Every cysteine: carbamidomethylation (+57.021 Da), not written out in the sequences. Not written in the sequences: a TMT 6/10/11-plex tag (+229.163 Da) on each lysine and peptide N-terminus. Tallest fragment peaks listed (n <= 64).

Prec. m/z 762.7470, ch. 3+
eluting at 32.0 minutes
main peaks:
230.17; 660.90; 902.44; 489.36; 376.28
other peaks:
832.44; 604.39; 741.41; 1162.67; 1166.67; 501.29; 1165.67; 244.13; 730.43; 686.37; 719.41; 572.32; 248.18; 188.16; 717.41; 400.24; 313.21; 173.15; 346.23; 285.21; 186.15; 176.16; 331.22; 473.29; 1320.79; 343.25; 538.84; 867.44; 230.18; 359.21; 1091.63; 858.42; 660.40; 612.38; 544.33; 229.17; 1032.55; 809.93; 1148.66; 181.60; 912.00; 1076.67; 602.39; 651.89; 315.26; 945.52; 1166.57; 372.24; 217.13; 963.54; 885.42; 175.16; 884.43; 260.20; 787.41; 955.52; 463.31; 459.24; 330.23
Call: M[Oxidation]STANTDPFKDDLK
Reliability: 99%
Chemical formula: C91[13C]12H167N20[15N]3O32S | Monoisotopic mass: 2285.2182 Da | Cleavages seen: 9 of 13 | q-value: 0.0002 | Residues the ladder does not order: T3-D7
Matched peaks: 230.17 [tag ion]; 660.90 [y7(2+)]; 902.44 [b7-CH4SO]; 489.36 [y2]; 376.28 [y1]; 832.44 [int PFKDD]; 604.39 [y3]; 741.41 [precursor-CH4SO(3+)]; 501.29 [b3-CH4SO]; 686.37 [b5-CH4SO]; 719.41 [y4]; 572.32 [b4-CH4SO]; 717.41 [int DPFK]; 400.24 [b2-CH4SO]; 1320.79 [y7]; 538.84 [y5(2+)]; 612.38 [y6(2+)]; 912.00 [y12(2+)]; 1076.67 [y5]; 602.39 [int PFK]; 651.89 [y7-H2O(2+)]; 945.52 [int PFKDDL]; 787.41 [b6-CH4SO]; 955.52 [y13(2+)]

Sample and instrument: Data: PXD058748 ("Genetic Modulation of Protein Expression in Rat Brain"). The biological source of the sample is Rattus norvegicus. Conditions of this sample: material: whole brain. The proteins underwent trypsin digestion. Which instrument and fragmentation? Orbitrap Fusion and HCD.